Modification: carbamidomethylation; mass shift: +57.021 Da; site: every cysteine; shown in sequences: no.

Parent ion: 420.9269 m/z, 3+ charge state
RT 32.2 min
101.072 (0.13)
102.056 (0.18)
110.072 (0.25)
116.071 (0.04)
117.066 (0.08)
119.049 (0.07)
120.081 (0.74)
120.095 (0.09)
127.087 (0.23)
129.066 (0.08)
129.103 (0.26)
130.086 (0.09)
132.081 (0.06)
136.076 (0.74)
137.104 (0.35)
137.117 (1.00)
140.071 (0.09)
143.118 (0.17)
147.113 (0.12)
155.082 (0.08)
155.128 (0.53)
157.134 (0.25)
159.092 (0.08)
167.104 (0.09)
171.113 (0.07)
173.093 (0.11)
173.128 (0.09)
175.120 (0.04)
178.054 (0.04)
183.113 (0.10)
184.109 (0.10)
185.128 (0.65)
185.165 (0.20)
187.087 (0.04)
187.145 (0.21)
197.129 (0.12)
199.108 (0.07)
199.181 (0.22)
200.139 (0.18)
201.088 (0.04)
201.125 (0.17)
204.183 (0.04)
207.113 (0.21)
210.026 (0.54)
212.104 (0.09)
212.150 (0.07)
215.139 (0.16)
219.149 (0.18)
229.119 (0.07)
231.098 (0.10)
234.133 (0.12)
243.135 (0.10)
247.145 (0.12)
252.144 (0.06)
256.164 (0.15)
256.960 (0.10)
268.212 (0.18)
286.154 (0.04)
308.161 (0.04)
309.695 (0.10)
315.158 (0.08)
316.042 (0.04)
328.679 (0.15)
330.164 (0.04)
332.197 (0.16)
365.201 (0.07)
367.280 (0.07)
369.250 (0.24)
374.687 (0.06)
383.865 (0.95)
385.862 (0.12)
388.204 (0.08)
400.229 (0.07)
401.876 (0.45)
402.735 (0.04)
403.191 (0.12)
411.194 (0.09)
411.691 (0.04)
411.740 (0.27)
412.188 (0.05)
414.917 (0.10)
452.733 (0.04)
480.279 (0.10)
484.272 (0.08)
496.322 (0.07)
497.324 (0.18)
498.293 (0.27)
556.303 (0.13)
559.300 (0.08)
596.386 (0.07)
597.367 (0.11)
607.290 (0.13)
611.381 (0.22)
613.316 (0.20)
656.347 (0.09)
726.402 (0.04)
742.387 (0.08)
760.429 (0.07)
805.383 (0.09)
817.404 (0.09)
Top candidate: K(+8)IDK(+8)YTEVLK(+8), 0.65
Neutral mass: 1259.759 Da
Ions assigned:
137.117,y(1)-H2O
136.076,Y immonium
155.128,y(1)
102.056,E immonium
268.212,y(2)
597.367,y(5)
414.917,parent-H2O 3+
760.429,y(6)
496.322,y(4)
367.280,y(3)

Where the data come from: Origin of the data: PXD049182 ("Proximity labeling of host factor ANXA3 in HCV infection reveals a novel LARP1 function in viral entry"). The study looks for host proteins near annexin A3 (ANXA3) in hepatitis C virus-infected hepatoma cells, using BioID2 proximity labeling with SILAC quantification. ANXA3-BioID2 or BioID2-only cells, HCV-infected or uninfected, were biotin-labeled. Recorded for this sample: organism: Homo sapiens; hepatitis C virus; strain: Huh7.5; material: cell lysate streptavidin pull-down; extract: biotinylated proteins, streptavidin enrichment, in-gel trypsin digest. The digesting enzyme was trypsin. Acquisition details: instrument Q Exactive, fragmentation HCD.